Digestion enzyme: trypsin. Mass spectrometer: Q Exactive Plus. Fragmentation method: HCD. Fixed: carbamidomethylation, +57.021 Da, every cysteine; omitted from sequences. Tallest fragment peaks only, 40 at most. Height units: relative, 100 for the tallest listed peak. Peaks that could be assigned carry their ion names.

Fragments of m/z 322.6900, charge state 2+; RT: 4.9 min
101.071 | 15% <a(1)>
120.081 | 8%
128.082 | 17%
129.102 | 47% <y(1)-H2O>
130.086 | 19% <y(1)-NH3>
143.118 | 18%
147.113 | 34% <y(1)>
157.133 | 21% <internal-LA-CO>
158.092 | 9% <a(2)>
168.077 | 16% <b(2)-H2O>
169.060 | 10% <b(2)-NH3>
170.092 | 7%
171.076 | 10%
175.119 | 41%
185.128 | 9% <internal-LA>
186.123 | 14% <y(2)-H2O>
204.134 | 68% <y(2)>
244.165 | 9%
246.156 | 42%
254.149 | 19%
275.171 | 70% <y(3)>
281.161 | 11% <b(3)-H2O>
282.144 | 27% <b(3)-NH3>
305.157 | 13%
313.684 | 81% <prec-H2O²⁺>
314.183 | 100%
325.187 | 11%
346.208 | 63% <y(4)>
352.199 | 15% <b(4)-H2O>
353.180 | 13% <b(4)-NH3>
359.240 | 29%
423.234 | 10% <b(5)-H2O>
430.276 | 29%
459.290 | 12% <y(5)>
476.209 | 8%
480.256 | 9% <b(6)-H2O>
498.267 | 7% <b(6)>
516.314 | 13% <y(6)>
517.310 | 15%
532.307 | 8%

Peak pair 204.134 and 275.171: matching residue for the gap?
It works out to 71.037, which fits alanine (A) (residue mass 71.037).

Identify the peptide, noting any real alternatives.
QGLAAGK
Certainty: confident

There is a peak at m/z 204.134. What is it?
You are looking at y(2) at m/z 204.134, which corresponds to the last 2 residues (GK), charge 1+.

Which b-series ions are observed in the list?
b6.

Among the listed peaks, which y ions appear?
y1, y2, y3, y4, y5 and y6.

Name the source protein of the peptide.
Probable alanine--tRNA ligase, chloroplastic (AXG93_1864s1150, A0A176WPA5), residues 929 to 935 (other genes whose proteins hold it: 1).